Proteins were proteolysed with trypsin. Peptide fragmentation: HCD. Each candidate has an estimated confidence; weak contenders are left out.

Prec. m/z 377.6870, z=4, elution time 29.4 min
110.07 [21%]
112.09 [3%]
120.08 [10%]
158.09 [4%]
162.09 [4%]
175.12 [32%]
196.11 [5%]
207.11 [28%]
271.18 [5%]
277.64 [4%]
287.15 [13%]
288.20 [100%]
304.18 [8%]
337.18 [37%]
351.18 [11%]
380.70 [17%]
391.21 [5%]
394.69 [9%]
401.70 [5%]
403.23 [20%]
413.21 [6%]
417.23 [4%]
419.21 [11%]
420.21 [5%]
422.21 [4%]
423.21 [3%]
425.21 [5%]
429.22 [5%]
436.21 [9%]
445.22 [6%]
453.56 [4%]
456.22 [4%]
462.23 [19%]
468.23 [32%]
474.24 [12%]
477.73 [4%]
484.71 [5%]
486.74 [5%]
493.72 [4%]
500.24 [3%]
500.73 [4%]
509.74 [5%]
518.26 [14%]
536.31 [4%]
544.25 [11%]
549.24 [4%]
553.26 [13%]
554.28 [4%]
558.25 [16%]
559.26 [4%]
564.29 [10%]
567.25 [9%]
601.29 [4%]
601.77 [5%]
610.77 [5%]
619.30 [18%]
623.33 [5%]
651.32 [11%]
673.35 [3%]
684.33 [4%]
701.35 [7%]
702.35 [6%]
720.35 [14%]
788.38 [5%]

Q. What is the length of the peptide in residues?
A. 12 amino acid residues.

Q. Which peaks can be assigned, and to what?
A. immonium H (110.07), immonium R-NH3 (112.09), immonium F (120.08), y1-NH3 (158.09), y1 (175.12), b3²⁺ (196.11), a2 (207.11), y2-NH3 (271.18), y2 (288.20), internal FR (304.18), b3 (391.21), b6²⁺ (394.69), y3 (403.23), internal RPY (417.23), y7-H2O²⁺ (420.21), y10³⁺ (425.21), b7-H2O²⁺ (436.21), b7²⁺ (445.22), y11³⁺ (474.24), b8-H2O²⁺ (486.74), y4-H2O (500.24), y4 (518.26), b9-H2O²⁺ (544.25), b9²⁺ (553.26), internal RPYH (554.28), internal FRPY (564.29), y5-H2O (601.29), b10-H2O²⁺ (601.77), b10²⁺ (610.77), y5 (619.30), a5 (623.33), b5 (651.32), y6-H2O (702.35), y6 (720.35), b6 (788.38)

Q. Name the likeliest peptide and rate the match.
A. {"SFRPYHTTDDLR": "almost certain"}

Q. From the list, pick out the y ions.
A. y1, y2, y3, y4, y5, y6, y10 and y11.

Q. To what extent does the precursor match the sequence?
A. The mass error is -1.8 ppm, as the calculated m/z is 377.6877.